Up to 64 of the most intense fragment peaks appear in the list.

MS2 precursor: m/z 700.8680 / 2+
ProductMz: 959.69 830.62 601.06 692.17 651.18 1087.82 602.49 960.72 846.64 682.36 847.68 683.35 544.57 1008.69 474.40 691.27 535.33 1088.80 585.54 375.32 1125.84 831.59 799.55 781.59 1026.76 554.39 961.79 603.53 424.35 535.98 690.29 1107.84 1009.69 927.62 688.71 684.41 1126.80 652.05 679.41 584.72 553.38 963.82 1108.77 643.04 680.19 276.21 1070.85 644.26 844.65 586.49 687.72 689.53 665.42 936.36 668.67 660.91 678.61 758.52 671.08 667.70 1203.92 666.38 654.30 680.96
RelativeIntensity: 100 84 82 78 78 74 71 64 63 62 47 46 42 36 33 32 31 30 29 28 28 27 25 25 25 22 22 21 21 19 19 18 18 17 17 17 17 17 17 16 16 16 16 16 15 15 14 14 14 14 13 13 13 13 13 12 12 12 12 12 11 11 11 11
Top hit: EAIQEEVQVVEK
Conf.: almost certain, 99%
PTMs: none
Molecular formula: C60H101N15O23
Monoisotopic mass: 1399.7195 Da
Bonds covered: 8 of 11
Observed mass: 1399.721 Da
Stretches of unproven order: E1-A2, E6-V7, E11-K12
Fragment ions: 276.21 is y2, 375.32 is y3, 424.35 is b4-H2O, 474.40 is y4, 544.57 is y9++, 553.38 is b5-H2O, 554.39 is b5-NH3, 601.06 is y10++, 602.49 is y5, 603.53 is y5 iso1, 692.17 is precursor-H2O++, 781.59 is b7-H2O, 799.55 is b7, 830.62 is y7, 831.59 is y7 iso1, 927.62 is b8, 959.69 is y8, 960.72 is y8 iso1, 1008.69 is b9-H2O, 1009.69 is b9-H2O iso1, 1026.76 is b9, 1087.82 is y9, 1088.80 is y9 iso1, 1125.84 is b10, 1126.80 is b10 iso1

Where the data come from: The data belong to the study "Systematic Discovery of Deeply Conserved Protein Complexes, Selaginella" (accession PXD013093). Organism(s): Selaginella moellendorffii. Experimental condition: run type: fraction series; material: green tissue; extract: native protein extract, size exclusion chromatography; fraction: SEC fraction 04. Digestion enzyme: trypsin. Acquisition instrument: Orbitrap Fusion Lumos. MS2 resolution: low (0.5 m/z tolerance).